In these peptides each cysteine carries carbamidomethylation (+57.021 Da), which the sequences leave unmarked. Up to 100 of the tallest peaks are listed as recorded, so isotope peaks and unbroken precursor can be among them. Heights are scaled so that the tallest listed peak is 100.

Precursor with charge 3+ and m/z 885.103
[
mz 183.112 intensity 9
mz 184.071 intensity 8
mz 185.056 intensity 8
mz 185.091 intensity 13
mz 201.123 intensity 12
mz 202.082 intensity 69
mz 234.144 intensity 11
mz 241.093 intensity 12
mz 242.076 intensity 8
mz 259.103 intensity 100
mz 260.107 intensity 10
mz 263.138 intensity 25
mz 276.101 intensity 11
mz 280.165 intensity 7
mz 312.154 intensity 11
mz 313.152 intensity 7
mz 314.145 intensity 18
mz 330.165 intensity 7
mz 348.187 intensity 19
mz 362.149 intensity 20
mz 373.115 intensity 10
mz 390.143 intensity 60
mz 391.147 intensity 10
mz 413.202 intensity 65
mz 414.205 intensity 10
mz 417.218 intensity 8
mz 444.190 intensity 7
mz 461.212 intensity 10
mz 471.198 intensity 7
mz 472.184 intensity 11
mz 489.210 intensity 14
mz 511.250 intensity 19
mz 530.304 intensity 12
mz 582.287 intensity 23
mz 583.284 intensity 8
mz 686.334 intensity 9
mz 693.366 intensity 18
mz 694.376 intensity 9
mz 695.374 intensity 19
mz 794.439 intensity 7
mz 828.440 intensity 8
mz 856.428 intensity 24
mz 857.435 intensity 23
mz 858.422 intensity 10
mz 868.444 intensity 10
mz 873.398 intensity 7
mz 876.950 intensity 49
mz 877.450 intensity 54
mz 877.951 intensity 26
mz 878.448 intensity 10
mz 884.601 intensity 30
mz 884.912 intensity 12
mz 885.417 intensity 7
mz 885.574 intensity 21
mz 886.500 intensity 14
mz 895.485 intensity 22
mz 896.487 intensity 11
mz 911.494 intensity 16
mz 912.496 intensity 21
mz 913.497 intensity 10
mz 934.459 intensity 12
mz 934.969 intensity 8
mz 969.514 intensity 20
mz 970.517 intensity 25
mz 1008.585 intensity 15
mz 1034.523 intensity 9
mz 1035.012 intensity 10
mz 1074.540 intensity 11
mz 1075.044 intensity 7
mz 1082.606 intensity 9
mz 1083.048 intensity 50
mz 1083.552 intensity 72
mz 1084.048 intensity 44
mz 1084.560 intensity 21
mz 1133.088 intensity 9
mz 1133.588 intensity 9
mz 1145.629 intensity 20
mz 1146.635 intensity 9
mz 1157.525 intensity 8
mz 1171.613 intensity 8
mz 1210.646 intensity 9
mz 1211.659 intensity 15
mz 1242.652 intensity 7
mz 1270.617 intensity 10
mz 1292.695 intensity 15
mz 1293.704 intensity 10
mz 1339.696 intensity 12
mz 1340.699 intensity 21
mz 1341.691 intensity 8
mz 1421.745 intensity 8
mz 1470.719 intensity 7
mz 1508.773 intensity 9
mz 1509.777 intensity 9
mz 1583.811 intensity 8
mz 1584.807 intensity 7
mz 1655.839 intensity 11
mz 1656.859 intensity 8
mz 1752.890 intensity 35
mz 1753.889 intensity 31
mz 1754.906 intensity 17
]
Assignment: NSGMVPSLDPFSEFHLTVLAYNSK [0.99]
Modified residues: none; Formula: C120H181N29O37S; Calculated mass: 2652.2894 Da; Intensity explained: 65%; Bonds covered: 19 of 23; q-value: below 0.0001; Species: Mus musculus
Ions assigned: 183.112 internal SL-H2O; 184.071 b2-H2O; 185.056 b2-NH3; 185.091 internal PS; 201.123 internal SL; 202.082 b2; 234.144 y2; 241.093 b3-H2O; 242.076 b3-NH3; 259.103 b3; 260.107 b3 13C; 276.101 internal SGM; 348.187 y3; 362.149 a4; 373.115 b4-NH3; 390.143 b4; 391.147 b4 13C; 413.202 internal PSLD; 414.205 internal PSLD 13C; 471.198 b5-H2O; 472.184 b5-NH3; 489.210 b5; 511.250 y4; 582.287 y5; 695.374 y6; 794.439 y7; 868.444 y15-NH3++; 876.950 y15++; 877.450 y15++ 13C; 877.951 y15++ 13C2; 878.448 y15++ 13C3; 895.485 y8; 896.487 y8 13C; 934.459 y16++; 934.969 y16++ 13C; 1034.523 y18++; 1074.540 y19-NH3++; 1075.044 y19-NH3++ 13C; 1083.048 y19++; 1083.552 y19++ 13C; 1084.048 y19++ 13C2; 1145.629 y10; 1146.635 y10 13C; 1292.695 y11; 1293.704 y11 13C; 1421.745 y12; 1508.773 y13; 1509.777 y13 13C; 1655.839 y14; 1752.890 y15; 1753.889 y15 13C; 1754.906 y15 13C2

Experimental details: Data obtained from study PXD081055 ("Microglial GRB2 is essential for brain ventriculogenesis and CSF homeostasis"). Organism of origin: Mus musculus. Recorded for this sample: material: whole brain; genotype: microglia-specific Grb2 knockout (Cx3cr1-Cre Grb2 fl/fl); health: hydrocephalus. Digestion enzyme: trypsin. Acquired on Q Exactive Plus with HCD.